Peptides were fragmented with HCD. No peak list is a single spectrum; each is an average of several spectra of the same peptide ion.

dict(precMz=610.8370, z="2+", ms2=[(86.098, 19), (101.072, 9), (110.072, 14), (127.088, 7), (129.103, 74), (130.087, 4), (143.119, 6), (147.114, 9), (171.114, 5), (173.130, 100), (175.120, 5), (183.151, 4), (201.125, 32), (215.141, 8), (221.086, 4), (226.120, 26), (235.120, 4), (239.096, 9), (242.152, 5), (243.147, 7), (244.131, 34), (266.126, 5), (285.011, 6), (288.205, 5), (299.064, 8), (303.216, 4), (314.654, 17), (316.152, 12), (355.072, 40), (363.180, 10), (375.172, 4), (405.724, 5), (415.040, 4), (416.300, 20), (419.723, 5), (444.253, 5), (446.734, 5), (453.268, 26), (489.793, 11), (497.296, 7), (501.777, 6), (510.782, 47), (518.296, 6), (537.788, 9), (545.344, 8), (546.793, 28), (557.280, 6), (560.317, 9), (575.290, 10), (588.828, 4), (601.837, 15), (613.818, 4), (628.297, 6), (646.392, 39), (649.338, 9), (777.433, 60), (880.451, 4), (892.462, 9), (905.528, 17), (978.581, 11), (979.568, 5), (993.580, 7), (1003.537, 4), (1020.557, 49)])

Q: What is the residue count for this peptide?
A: The peptide is 10 residues long.

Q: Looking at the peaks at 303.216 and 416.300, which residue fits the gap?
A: The gap amounts to 113.084; the matching residue is leucine or isoleucine (L/I) at residue mass 113.084.

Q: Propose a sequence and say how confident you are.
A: TVDKMTELRK (99%)

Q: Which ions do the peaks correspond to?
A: 147.114 y1 | 303.216 y2 | 416.300 y3 | 545.344 y4 | 646.392 y5 | 777.433 y6 | 905.528 y7 | 453.268 y7++ | 1020.557 y8 | 510.782 y8++ | 560.317 y9++ | 201.125 b2 | 316.152 b3 | 444.253 b4 | 575.290 b5 | 537.788 b9++ | 129.103 y1-H2O | 130.087 y1-NH3 | 1003.537 y8-NH3 | 501.777 y8-H2O++ | 557.280 b5-H2O | 173.130 a2 | 601.837 parent-H2O++ | 244.131 int. DK | 375.172 int. DKM | 86.098 immonium L/I